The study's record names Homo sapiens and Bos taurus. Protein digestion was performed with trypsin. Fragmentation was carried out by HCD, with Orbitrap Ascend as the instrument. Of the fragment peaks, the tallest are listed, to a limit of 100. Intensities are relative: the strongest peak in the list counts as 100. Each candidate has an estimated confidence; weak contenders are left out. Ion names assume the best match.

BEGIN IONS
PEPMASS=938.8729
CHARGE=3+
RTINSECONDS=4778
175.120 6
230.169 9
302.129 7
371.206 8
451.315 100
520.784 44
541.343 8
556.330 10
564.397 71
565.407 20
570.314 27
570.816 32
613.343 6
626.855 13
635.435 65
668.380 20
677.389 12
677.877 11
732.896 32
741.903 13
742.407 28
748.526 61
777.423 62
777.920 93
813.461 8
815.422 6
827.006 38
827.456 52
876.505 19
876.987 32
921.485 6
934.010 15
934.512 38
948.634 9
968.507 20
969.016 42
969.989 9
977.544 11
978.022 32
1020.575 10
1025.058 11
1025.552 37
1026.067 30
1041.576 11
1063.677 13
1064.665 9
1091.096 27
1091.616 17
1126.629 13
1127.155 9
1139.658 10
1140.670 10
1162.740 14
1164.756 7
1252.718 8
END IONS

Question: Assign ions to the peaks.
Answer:
451.315 y1 +K(+304.21)
564.397 y2 +I
635.435 y3 +A
748.526 y4 +L
948.634 y6 +SI
1063.677 y7 +D
1162.740 y8 +V
541.343 b2 +(+304.21)-VH
520.784 b7++
1139.658 b8 +V
570.314 b8++
1252.718 b9 +L
626.855 b9++
677.389 b10++ +T
741.903 b11++ +E
777.423 b12++ +A
876.505 b14++ +VV
934.010 b15++ +D
977.544 b16++ +S
668.380 b10-H2O++
732.896 b11-H2O++
968.507 b16-H2O++
1025.058 b17-H2O++
570.816 b8++ M+1
777.920 b12++ M+1
969.016 b16-H2O++ M+1
1140.670 b8 M+1

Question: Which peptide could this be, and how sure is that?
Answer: (+304.21)-VHAELADVLTEAVVDSILAIK(+304.21)
Conf.: confident, 99%

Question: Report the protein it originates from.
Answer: T-complex protein 1 subunit zeta (CCT6A, P40227, Homo sapiens), residues 160 to 180 (shared; other genes: 1).

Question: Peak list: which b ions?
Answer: b2, b7, b8, b9, b10, b11, b12, b14, b15 and b16.

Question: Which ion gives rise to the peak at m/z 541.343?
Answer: m/z 541.343 is labelled b2, which refers to the first 2 residues (VH), charge 1+.

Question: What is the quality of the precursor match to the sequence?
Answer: Compared with the calculated m/z (938.8873), the error amounts to -15.3 ppm.